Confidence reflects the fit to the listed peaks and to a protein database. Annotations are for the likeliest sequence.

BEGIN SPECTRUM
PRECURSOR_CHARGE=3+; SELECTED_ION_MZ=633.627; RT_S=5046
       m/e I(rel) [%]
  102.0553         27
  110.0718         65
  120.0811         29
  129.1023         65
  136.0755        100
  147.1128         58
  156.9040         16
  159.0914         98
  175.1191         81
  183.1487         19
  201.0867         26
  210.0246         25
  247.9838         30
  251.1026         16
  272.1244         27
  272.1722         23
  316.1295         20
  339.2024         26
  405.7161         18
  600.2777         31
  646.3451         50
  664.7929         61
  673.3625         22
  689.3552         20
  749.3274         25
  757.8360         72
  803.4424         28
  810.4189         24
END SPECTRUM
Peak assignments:
175.1191,y1+ +R
673.3625,y5+
810.4189,y6+ +H
405.7161,y6++
600.2777,y9++ +MEE
664.7929,y10++ +E
757.8360,y11++ +W
201.0867,b2+ +EA
272.1244,b3+ +A
749.3274,y11-NH3++
102.0553,a1+
316.1295,internal WE
110.0718,Imm-H
159.0914,Imm-W
Candidate: EAALWEMEEHQLQER
Match probability: 99%
Formula: C81H123N23O28S
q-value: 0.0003
Taxon: Homo sapiens
Neutral mass: 1897.859 Da

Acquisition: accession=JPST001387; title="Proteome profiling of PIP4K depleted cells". Source organism: Homo sapiens. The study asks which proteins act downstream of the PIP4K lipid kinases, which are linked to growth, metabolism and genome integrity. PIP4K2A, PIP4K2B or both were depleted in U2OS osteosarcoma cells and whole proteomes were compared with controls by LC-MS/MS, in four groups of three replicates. Sample details: strain: U2OS; material: cells. The sample was digested using trypsin. The instrument used was Q Exactive.